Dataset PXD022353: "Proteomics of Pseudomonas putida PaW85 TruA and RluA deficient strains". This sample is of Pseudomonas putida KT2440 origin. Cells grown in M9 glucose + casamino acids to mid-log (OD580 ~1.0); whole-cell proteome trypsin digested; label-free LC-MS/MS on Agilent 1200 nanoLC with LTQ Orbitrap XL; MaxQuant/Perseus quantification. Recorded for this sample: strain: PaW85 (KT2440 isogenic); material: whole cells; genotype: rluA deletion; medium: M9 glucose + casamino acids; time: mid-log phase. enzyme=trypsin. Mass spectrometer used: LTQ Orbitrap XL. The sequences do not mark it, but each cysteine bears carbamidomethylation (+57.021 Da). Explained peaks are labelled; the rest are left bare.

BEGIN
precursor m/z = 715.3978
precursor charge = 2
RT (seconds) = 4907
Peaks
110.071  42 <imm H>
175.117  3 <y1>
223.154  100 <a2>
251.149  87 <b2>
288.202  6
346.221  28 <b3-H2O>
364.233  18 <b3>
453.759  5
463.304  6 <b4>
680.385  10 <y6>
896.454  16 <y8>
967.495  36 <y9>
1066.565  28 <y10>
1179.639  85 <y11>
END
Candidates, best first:
  HILVATDLSPHAR	confident
Elemental formula: C63H104N20O18 | Precursor mass error: -1.9 ppm | Explained intensity: 98% | Bonds covered: 6 of 12 | Protein: Universal stress protein family (PP_2648, Q88JK1) | Position in protein: 24-36 | Organism: Pseudomonas putida | Measured neutral mass: 1428.781 Da